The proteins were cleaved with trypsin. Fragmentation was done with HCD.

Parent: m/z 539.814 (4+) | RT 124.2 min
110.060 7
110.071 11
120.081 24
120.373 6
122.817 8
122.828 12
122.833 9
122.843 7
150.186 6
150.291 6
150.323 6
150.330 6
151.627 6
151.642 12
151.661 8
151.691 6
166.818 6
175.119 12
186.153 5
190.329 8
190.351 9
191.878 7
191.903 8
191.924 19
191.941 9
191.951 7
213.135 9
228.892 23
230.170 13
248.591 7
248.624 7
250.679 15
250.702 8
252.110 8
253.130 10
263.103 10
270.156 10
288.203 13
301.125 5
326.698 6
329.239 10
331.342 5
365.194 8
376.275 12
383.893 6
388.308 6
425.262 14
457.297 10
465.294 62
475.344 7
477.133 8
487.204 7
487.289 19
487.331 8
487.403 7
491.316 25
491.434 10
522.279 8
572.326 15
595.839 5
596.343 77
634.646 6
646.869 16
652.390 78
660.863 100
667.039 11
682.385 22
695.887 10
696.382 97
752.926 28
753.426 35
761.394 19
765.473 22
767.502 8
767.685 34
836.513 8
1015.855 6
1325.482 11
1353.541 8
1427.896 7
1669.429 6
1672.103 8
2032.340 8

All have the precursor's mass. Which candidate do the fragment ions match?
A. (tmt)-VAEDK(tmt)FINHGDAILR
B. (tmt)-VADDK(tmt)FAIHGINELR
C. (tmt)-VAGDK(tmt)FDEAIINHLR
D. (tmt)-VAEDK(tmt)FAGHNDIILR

Final answer: C, (tmt)-VAGDK(tmt)FDEAIINHLR.

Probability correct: 0.99
Explained peaks: 110.071 is H immonium, 120.081 is F immonium, 175.119 is y1, 213.135 is y3²⁺, 230.170 is whole tag, 252.110 is NH internal, 263.103 is FD internal, 270.156 is y4²⁺, 288.203 is y2, 326.698 is y5²⁺, 329.239 is b1, 365.194 is INH internal, 425.262 is y3, 457.297 is b3, 465.294 is b5²⁺, 522.279 is y4-NH3, 572.326 is b4, 596.343 is b7²⁺, 652.390 is y5, 660.863 is b8²⁺, 696.382 is b9²⁺, 752.926 is b10²⁺, 753.426 is b10²⁺ M+1, 765.473 is y6, 836.513 is y7